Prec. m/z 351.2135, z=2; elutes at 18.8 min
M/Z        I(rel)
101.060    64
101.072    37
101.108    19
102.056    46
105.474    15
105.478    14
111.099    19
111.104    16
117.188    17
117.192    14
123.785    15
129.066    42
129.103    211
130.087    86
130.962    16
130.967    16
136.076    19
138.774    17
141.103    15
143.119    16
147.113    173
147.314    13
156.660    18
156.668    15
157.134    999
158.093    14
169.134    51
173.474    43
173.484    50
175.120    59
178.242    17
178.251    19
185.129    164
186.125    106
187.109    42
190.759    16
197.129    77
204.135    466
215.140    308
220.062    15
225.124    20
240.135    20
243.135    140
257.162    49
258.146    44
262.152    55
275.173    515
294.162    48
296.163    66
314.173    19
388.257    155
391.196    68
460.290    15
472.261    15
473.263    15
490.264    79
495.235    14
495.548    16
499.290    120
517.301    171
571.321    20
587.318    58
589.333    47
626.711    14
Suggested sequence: AIEIAGK
How sure: 0.65
Could also be: ALELAGK - 0.35
Ion assignments for the first candidate:
101.072 → internal AG-CO
101.108 → imm(K)
102.056 → imm(E)
129.066 → internal AG
129.103 → y1-H2O+
130.087 → y1-NH3+
147.113 → y1+
157.134 → a2+
185.129 → b2+
186.125 → y2-H2O+
187.109 → y2-NH3+
204.135 → y2+
215.140 → internal IE-CO
225.124 → internal IE-H2O
243.135 → internal IE
257.162 → y3-H2O+
258.146 → y3-NH3+
275.173 → y3+
296.163 → b3-H2O+
314.173 → b3+
388.257 → y4+
499.290 → y5-H2O+
517.301 → y5+

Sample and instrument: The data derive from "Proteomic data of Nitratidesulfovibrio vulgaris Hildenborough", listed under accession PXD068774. organism=Nitratidesulfovibrio vulgaris str. Hildenborough. The sample: strain: Hildenborough DSM 644; material: whole cell pellet; treatment: no sulfamethoxazole; dose: 0 µM; medium: hydrogen, acetate, sulfate; time: day 31, late stationary phase; extract: tryptic digest of crude extract. Enzyme: trypsin. Instrument = Orbitrap Fusion; fragmentation = HCD.